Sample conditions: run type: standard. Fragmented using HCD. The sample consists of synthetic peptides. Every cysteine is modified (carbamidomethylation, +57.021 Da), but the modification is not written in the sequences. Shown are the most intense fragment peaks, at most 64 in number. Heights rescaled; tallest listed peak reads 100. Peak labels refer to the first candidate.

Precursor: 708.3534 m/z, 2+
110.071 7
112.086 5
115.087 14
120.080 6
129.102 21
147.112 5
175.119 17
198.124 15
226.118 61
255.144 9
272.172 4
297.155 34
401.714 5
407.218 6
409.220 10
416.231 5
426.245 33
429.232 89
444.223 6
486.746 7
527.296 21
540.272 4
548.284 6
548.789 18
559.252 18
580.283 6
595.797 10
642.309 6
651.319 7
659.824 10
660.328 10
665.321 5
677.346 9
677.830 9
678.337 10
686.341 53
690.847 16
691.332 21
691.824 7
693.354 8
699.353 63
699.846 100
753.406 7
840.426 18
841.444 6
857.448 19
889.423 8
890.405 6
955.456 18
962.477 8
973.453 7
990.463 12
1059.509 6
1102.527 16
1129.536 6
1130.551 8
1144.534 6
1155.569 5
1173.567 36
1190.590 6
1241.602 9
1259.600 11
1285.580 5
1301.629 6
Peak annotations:
- y1, 175.12
- y2, 272.17
- y4, 426.25
- y5, 527.30
- y8++, 429.23
- y9++, 486.75
- y11, 1190.59
- y11++, 595.80
- y12++, 659.82
- b2, 226.12
- b3, 297.16
- b4, 444.22
- b5, 559.25
- b8, 889.42
- b9, 990.46
- b11, 1144.53
- y2-NH3, 255.14
- y4-NH3, 409.22
- y7-NH3, 753.41
- y8-NH3, 840.43
- y9-NH3, 955.46
- y10-NH3, 1102.53
- y11-NH3, 1173.57
- y12-NH3, 1301.63
- y12-NH3++, 651.32
- a2, 198.12
- a4, 416.23
- precursor-H2O++, 699.35
- precursor-NH3++, 699.85
- R-NH3 immonium, 112.09
- F immonium, 120.08
- y12++ iso1, 660.33
Proposed sequence: PQAFDSSRTPGPR (prob. 99%)
Modified residues: none | Chemical formula: C60H94N20O20 | Backbone bonds with an ion: 9 of 12 | Neutral mass: 1414.692 Da